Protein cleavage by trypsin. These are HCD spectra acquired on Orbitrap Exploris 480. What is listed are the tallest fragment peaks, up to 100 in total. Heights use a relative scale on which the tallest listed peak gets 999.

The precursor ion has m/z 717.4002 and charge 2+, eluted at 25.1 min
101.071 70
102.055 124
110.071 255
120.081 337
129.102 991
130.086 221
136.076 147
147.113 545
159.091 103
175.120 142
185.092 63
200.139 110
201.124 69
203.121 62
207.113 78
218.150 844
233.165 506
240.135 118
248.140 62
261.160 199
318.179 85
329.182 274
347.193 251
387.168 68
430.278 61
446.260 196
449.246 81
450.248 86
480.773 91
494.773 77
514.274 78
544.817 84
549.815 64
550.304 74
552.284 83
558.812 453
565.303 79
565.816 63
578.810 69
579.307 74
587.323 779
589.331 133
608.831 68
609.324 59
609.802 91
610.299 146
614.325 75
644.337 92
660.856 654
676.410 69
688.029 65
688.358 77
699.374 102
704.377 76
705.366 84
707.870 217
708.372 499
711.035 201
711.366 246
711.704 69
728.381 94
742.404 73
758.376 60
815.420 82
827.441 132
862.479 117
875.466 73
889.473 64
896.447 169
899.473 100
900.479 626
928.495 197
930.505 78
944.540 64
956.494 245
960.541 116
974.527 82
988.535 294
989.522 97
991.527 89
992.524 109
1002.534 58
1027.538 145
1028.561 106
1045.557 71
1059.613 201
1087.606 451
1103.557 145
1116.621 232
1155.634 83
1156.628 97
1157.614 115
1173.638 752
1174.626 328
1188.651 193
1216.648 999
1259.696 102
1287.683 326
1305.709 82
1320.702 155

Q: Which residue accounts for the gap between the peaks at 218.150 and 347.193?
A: Here the gap is 129.043, a match for glutamate (E) with its residue mass of 129.043.

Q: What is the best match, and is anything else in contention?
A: IFGPGNRFVVEAK (0.99)

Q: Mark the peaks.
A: 147.11 y1 +K; 218.15 y2 +A; 347.19 y3 +E; 446.26 y4 +V; 1116.62 y10; 558.81 y10^2+; 1173.64 y11 +G; 587.32 y11^2+; 1320.70 y12 +F; 660.86 y12^2+; 261.16 b2 +IF; 318.18 b3 +G; 742.40 b7; 889.47 b8 +F; 988.54 b9 +V; 494.77 b9^2+; 1087.61 b10 +V; 1216.65 b11 +E; 608.83 b11^2+; 1287.68 b12 +A; 129.10 y1-18; 130.09 y1-17; 200.14 y2-18; 201.12 y2-17; 329.18 y3-18; 944.54 y8-18; 1002.53 y9-17; 550.30 y10-17^2+; 1155.63 y11-18; 578.81 y11-17^2+; 233.17 a2; 960.54 a9; 1059.61 a10; 1188.65 a11; 1259.70 a12; 102.06 E immonium; 120.08 F immonium; 579.31 y11-17^2+ M+1; 1156.63 y11-18 M+1

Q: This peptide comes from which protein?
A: Histidinol dehydrogenase (Amuc_1714, B2UMH6), residues 208 to 220.

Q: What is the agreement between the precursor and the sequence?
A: The error is +2.2 ppm, given a calculated m/z of 717.3986.

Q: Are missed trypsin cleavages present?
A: The count is 1, after R7.